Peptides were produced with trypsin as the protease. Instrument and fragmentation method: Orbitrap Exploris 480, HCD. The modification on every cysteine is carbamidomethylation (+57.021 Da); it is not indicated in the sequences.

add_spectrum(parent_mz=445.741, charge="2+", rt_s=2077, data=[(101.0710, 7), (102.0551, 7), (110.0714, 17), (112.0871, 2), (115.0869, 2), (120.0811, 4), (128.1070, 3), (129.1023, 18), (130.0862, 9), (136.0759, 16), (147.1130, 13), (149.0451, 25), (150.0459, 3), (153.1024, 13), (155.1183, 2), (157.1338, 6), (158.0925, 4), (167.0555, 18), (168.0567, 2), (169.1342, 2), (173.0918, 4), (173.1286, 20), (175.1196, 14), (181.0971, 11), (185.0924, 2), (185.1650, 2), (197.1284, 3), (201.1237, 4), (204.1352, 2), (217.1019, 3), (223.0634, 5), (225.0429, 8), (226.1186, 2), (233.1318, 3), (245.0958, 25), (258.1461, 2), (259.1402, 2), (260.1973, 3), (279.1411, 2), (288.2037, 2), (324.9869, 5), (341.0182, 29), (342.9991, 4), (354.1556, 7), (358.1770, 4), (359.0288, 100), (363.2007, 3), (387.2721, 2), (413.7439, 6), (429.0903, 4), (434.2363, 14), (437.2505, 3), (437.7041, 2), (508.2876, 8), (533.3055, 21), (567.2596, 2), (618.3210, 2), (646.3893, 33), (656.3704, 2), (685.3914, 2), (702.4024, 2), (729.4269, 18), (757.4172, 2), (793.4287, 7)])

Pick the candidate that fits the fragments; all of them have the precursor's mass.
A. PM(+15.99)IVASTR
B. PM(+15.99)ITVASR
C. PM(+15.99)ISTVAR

PM(+15.99)IVASTR, listed as A.

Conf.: 99%
Marked peaks:
112.09	imm(R-NH3)
158.09	y1-NH3
175.12	y1
181.10	b2-CH4SO
217.10	a2
245.10	b2
258.15	VAS internal
259.14	y2-NH3
358.18	b3
363.20	y3
413.74	precursor-CH4SO 2+
434.24	y4
533.31	y5
646.39	y6
729.43	y7-CH4SO
793.43	y7